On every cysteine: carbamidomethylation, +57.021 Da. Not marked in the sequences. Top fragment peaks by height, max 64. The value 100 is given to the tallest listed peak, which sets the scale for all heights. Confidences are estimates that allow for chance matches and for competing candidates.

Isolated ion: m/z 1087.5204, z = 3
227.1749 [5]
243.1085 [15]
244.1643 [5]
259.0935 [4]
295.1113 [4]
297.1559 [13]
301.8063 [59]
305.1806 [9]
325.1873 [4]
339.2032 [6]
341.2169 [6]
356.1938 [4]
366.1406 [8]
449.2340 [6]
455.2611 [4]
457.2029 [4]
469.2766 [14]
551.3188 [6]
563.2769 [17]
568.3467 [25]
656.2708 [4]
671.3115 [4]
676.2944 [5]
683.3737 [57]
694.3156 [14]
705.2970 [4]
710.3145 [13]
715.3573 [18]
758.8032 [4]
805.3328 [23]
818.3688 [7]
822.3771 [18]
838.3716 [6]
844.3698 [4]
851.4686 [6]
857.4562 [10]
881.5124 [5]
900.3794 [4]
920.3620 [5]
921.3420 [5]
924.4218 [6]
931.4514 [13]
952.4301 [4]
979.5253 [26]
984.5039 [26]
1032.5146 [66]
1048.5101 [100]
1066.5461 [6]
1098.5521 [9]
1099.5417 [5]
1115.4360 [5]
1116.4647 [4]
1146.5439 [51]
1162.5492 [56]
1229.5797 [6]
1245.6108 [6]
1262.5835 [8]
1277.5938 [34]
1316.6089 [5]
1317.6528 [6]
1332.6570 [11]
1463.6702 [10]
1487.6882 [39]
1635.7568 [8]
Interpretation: LLNQVDPAQSYEEFYMAVNPLQM(ox)NGSTGK
Posterior probability: 0.65
Other possibilities: LLNQVDPAQSYEEFYM(ox)AVNPLQMNGSTGK (0.25)
Same sequence; the site is what is uncertain.
Source protein: ABC transporter domain-containing protein (SMACR_00638, A0A8S8ZE05)
Position in protein: 165-193
Organism: Sordaria macrospora
Observed mass: 3259.539 Da
Peak annotations (first sequence): [(305.1806, "y3"), (449.2340, "y5"), (563.2769, "y6"), (710.3145, "y7"), (838.3716, "y8"), (1048.5101, "y10"), (1162.5492, "y11"), (1332.6570, "y13"), (227.1749, "b2"), (341.2169, "b3"), (469.2766, "b4"), (568.3467, "b5"), (683.3737, "b6"), (851.4686, "b8"), (979.5253, "b9"), (1066.5461, "b10"), (1487.6882, "b13"), (984.5039, "y10-64"), (1098.5521, "y11-64"), (551.3188, "b5-17"), (243.1085, "NQ internal"), (259.0935, "EE internal"), (295.1113, "YM internal"), (297.1559, "PAQ internal"), (325.1873, "NPL internal"), (339.2032, "PLQ internal"), (356.1938, "LNQ internal"), (455.2611, "LNQV internal"), (457.2029, "NQVD internal"), (676.2944, "PAQSYE internal")]

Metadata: Organism(s): Sordaria macrospora. Sample conditions: strain: R19027 (wild type); genotype: wild type; genome: PRJNA391581; material: mycelium; time: 7 days; medium: BMM liquid medium; method: trypsin digestion, pH 8. Peptides were generated by digestion with trypsin.